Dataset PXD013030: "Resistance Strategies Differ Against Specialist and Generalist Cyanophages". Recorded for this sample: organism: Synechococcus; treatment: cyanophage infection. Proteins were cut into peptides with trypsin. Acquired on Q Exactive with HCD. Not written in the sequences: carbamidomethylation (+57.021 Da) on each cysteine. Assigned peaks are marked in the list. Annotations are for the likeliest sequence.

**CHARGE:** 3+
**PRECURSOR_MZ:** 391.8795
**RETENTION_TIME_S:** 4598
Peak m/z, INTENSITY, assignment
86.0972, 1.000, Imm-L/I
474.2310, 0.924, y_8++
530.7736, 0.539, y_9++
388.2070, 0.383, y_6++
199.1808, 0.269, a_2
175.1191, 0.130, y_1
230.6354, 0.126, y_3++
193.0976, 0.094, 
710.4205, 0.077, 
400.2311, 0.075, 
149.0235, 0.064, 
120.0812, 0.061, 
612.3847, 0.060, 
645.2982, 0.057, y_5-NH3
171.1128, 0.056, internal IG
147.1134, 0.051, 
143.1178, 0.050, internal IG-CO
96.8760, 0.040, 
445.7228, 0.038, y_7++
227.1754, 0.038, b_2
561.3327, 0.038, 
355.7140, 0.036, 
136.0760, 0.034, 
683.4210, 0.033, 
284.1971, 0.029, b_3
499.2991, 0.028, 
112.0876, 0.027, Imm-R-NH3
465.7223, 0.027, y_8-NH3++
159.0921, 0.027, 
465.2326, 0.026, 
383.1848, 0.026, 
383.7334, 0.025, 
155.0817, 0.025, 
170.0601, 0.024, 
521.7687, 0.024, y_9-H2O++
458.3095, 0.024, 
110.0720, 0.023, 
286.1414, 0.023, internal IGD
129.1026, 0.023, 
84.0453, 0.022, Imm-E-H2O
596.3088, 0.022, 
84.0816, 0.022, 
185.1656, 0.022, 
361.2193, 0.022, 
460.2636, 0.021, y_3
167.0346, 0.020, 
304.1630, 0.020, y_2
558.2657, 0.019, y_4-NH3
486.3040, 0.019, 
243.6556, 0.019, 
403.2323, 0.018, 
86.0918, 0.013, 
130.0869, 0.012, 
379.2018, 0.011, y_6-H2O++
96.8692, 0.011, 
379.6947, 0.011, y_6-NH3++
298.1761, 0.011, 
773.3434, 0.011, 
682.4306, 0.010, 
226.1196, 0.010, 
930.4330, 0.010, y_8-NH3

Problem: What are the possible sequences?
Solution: {"IIGDLSDRER": "99%"}

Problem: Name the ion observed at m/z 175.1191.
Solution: m/z 175.1191 represents y_1, namely the last residue (R), charge 1+.

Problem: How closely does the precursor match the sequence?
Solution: Referenced to the computed m/z of 391.8789, the error is +1.5 ppm.

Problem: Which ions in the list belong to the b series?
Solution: b2 and b3.